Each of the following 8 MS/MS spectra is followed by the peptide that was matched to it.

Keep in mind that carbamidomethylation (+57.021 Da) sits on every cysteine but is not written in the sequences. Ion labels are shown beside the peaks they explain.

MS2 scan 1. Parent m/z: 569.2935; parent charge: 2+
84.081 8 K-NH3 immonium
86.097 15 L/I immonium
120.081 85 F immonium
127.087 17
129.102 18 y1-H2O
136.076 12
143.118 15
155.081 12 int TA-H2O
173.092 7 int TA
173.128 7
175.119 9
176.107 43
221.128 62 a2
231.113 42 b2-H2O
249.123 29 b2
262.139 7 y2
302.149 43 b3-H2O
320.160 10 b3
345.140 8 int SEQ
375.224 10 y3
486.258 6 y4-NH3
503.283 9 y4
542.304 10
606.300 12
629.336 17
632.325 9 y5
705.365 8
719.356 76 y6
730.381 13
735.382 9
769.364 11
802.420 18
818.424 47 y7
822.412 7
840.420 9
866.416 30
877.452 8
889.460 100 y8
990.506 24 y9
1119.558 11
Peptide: FTAVSEQLDK
Certainty: almost certain, 99%
Precursor mass error: +1.0 ppm
Bond coverage: 8 of 9
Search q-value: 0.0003
Organism: Pseudomonas aeruginosa

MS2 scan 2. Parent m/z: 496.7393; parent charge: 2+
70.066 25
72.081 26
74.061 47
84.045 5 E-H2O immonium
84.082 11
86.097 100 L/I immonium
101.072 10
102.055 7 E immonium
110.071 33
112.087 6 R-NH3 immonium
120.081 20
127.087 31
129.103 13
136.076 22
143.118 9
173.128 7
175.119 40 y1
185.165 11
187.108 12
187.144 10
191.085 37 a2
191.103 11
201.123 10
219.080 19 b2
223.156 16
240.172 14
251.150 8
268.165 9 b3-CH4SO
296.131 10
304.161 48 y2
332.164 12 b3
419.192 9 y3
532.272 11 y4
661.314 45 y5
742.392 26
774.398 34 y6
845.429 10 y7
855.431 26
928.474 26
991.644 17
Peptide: M[Oxidation]AIELDER
Certainty: almost certain, 99%
Precursor mass error: -0.4 ppm
Bond coverage: 7 of 7
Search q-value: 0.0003
Organism: Pseudomonas aeruginosa

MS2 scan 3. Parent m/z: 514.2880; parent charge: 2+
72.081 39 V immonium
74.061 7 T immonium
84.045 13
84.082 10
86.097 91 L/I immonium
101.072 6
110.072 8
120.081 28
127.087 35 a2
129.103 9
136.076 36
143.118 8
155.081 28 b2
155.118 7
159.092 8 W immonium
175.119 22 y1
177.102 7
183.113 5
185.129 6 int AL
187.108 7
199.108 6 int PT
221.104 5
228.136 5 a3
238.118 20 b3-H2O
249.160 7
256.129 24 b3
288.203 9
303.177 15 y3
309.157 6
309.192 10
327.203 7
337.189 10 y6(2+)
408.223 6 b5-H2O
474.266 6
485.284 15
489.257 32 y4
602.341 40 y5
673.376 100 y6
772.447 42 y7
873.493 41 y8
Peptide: GPTVALWGAR
Certainty: almost certain, 99%
Precursor mass error: +0.4 ppm
Bond coverage: 7 of 9
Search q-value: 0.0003

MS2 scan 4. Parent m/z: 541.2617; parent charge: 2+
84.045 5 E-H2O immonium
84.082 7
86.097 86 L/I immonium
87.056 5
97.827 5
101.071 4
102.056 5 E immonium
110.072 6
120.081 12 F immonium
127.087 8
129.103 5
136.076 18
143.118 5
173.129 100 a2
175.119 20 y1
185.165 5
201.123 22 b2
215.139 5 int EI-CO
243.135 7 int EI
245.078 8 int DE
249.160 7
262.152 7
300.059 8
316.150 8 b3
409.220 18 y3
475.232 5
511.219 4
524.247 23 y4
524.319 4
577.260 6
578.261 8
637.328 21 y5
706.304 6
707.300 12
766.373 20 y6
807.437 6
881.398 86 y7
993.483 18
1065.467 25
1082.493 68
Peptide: SLDEIDSFR
Certainty: almost certain, 99%
Precursor mass error: +0.1 ppm
Bond coverage: 6 of 8
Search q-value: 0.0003
Organism: Pseudomonas aeruginosa

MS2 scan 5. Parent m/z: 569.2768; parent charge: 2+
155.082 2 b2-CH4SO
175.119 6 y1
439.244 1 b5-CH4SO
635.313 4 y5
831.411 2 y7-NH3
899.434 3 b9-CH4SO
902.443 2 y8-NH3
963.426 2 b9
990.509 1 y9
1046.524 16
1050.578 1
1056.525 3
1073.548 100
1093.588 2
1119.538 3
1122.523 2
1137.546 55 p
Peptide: M[Oxidation]AAGRPYAER
Certainty: highly likely, 90%
Precursor mass error: -0.6 ppm
Bond coverage: 3 of 9
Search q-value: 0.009
Organism: Pseudomonas aeruginosa

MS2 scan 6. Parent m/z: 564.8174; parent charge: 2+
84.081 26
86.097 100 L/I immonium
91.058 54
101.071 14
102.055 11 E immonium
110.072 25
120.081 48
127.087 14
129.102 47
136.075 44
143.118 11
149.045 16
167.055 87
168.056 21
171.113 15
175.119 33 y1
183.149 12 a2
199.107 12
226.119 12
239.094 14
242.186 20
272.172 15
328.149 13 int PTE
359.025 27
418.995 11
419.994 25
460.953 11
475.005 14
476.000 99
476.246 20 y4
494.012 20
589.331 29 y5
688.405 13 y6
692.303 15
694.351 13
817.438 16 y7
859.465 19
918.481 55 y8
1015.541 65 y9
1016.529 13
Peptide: IPTEVLVSDR
Certainty: almost certain, 99%
Precursor mass error: +1.4 ppm
Bond coverage: 7 of 9
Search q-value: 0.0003

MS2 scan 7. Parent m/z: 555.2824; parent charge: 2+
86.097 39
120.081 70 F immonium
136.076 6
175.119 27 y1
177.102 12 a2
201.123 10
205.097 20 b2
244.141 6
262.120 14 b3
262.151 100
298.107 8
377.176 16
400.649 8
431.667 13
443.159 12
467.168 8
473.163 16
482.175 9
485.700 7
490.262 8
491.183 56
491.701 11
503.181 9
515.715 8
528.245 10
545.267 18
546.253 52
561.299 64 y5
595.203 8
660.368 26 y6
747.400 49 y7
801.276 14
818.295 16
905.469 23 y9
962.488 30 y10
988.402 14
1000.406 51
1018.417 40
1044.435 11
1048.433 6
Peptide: FGGTSVGTVER
Certainty: almost certain, 99%
Precursor mass error: -0.9 ppm
Bond coverage: 7 of 10
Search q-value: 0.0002
Organism: Pseudomonas aeruginosa

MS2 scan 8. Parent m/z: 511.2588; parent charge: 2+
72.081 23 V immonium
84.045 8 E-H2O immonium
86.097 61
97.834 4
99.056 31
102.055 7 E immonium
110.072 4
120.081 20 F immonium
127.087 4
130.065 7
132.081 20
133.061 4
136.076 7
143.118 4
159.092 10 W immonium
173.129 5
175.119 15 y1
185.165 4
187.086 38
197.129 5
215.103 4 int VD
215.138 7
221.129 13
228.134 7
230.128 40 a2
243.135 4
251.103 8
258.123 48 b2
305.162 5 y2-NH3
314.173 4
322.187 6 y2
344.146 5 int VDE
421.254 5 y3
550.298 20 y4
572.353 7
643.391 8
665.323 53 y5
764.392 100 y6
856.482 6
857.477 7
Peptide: AWVDEVFR
Certainty: almost certain, 99%
Precursor mass error: +0.2 ppm
Bond coverage: 6 of 7
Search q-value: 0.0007
Organism: Pseudomonas aeruginosa

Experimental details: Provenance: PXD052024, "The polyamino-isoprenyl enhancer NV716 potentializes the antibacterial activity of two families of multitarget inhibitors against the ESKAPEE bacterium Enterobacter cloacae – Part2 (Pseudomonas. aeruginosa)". This one is from Pseudomonas aeruginosa BWHPSA046. Protease: trypsin. Measured on Q Exactive Plus. Multiply charged fragments may be listed at their singly charged m/z, since the data were charge-deconvoluted.